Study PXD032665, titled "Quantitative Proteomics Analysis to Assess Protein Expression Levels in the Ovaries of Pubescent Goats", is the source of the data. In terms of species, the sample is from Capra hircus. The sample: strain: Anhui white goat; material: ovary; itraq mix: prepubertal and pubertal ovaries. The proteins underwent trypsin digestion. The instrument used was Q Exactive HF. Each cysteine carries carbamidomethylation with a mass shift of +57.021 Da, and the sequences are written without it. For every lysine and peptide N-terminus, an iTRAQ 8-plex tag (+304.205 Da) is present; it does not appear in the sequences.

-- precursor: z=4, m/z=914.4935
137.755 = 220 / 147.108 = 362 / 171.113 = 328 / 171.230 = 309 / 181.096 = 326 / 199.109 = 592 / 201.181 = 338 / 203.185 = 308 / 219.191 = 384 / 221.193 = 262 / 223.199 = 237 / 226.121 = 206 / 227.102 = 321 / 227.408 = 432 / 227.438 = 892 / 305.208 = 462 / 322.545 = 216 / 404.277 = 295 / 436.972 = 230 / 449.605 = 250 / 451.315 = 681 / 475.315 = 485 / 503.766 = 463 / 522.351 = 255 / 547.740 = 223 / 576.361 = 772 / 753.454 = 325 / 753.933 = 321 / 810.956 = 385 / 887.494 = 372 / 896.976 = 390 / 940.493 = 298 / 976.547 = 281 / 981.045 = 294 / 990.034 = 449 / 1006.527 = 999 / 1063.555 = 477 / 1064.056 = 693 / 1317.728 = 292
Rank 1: VATPVDWKN[Deamidated]GDSVM[Oxidation]VLPTIPEEEAK
Assignment confidence: 90%
Modifications: deamidation on N9 and oxidation on M14; Formula: C142[13C]21H264N37[15N]3O51S; Calculated monoisotopic mass: 3653.9630 Da; Intensity explained: 53%; Neutral mass: 3653.945 Da; Order not fixed by the main ion series: P4-D6, W7-K8, G10-D11, V15-I19, P20-E23
Fragment matches: int(PE) at 227.102; whole tag at 305.208; b_1 at 404.277; y_1 at 451.315; b_2 at 475.315; y_6++ at 503.766; y_2 at 522.351; b_3 at 576.361; b_8++ at 753.454; b_9++ at 810.956; b_6 at 887.494; b_11++ at 896.976; b_12++ at 940.493; b_13++ at 990.034; y_6 at 1006.527; b_14++ at 1063.555; b_14++ isotope at 1064.056